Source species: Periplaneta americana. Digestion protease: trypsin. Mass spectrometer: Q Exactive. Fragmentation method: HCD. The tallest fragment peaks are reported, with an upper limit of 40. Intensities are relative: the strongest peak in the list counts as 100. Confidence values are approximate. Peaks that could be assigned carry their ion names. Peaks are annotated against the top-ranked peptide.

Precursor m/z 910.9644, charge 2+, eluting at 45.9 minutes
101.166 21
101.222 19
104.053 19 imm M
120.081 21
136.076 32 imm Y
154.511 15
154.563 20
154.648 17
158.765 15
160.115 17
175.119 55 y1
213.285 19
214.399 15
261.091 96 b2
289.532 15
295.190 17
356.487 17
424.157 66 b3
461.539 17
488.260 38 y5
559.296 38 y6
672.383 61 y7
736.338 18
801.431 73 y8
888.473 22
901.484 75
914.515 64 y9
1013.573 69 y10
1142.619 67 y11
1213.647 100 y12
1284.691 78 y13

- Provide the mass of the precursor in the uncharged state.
  A neutral mass of 1819.914 Da follows from (m/z − 1.00728) × 2.

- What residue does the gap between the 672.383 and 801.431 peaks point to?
  The gap amounts to 129.048; the matching residue is glutamate (E) at residue mass 129.043.

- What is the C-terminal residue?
  Arginine (R)

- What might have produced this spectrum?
  MEYLAAEVLELAGNAAR (almost certain, 99%)

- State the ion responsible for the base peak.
  The peak at m/z 1213.647 belongs to y12, i.e. the last 12 residues (AEVLELAGNAAR), charge 1+.

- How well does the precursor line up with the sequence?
  The m/z calculates to 910.9642, so the error is +0.2 ppm.

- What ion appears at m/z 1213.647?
  That peak, m/z 1213.647, is y12: the last 12 residues (AEVLELAGNAAR), charge 1+.

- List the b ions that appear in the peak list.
  b2 and b3.